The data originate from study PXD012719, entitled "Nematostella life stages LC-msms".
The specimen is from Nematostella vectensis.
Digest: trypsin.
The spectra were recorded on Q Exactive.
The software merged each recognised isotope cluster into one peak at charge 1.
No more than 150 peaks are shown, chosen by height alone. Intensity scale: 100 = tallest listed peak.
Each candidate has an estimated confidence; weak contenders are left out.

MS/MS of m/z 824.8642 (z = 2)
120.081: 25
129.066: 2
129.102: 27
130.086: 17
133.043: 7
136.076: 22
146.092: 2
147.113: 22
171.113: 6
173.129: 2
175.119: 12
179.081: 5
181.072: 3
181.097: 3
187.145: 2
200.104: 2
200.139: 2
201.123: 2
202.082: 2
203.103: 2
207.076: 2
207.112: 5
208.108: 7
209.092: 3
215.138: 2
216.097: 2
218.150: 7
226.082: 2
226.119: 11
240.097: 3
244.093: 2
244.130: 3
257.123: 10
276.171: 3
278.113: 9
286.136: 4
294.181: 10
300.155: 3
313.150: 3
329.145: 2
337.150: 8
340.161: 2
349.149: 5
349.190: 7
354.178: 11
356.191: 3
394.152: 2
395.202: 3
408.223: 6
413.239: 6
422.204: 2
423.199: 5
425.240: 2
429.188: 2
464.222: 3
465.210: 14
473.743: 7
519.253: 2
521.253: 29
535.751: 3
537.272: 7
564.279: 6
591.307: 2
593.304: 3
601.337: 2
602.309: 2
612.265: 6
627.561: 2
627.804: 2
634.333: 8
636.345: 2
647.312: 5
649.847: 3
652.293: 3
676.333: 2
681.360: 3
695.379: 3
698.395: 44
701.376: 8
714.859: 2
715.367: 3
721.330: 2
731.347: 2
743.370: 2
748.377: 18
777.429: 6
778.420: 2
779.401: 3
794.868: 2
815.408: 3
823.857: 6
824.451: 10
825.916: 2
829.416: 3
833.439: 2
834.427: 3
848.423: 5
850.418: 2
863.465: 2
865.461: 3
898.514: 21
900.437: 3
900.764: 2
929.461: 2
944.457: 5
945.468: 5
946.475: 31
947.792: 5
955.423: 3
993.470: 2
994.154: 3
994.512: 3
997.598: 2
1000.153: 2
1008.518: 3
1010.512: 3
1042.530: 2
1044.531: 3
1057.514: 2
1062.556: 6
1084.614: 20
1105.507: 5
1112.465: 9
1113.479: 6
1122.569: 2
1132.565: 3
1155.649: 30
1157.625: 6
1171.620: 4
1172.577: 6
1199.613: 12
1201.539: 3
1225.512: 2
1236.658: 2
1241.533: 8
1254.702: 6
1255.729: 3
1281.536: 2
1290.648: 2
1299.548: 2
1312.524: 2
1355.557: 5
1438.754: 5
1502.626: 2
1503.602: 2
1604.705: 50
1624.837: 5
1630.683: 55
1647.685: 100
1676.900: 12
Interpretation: [Carbamyl]-SIYGDRFDDENFK, moderate, 75%
Measured neutral mass: 1647.714 Da
Peak labels:
y1	147.113
y2	294.181
y3	408.223
y4	537.272
y5	652.293
y8++	535.751
b2	244.130
b4	464.222
b9	1112.465
b10	1241.533
b11	1355.557
b12	1502.626
y1-H2O	129.102
y1-NH3	130.086
y2-H2O	276.171
y4-H2O	519.253
y10-NH3	1225.512
b2-H2O	226.119
b10-H2O++	612.265
F immonium	120.081
Y immonium	136.076